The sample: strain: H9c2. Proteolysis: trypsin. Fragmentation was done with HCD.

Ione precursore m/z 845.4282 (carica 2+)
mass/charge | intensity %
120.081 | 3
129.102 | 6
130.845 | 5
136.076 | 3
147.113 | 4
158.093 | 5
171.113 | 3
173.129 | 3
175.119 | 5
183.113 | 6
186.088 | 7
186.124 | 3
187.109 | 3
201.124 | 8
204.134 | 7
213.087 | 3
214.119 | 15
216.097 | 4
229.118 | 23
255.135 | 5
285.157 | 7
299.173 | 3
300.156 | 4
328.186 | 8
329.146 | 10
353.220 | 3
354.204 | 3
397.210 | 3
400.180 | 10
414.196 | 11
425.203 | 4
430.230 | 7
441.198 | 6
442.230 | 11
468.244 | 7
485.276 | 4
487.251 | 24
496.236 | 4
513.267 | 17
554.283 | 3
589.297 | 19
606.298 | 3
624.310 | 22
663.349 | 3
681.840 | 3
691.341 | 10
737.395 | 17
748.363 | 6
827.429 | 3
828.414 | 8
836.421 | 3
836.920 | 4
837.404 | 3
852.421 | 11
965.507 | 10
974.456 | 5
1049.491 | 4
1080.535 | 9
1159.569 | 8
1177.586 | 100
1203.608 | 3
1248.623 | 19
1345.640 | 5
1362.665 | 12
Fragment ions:
mz,ion
129.102,y1-18
147.113,y1
158.093,internal-NA-28
186.088,internal-NA
186.124,y2-18
187.109,y2-17
201.124,a2
204.134,y2
213.087,internal-PD
214.119,internal-VN
229.118,b2
285.157,internal-VNA
328.186,b3
329.146,internal-DVN
397.210,internal-APDI
400.180,internal-DVNA
425.203,b4-17
430.230,y4
441.198,internal-PDID
442.230,b4
485.276,a5
487.251,y5
496.236,b5-17
513.267,b5
554.283,internal-PDIDI
589.297,y11^2
606.298,y6-18
624.310,y6
681.840,y13^2
691.341,internal-PDIDIH
737.395,y7
836.421,prec-18^2
836.920,prec-17^2
852.421,y8
965.507,y9
1080.535,y10
1159.569,y11-18
1177.586,y11
1203.608,b11
1248.623,y12
1345.640,y13-17
1362.665,y13
Top hit: LDVNAPDIDIHGPEGK
Estimated confidence: 0.99
Mods: none; Elemental formula: C73H116N20O26; Precursor mass error: +2.9 ppm; Share of listed intensity explained: 82%; Bonds covered: 13 of 15; Observed mass: 1688.842 Da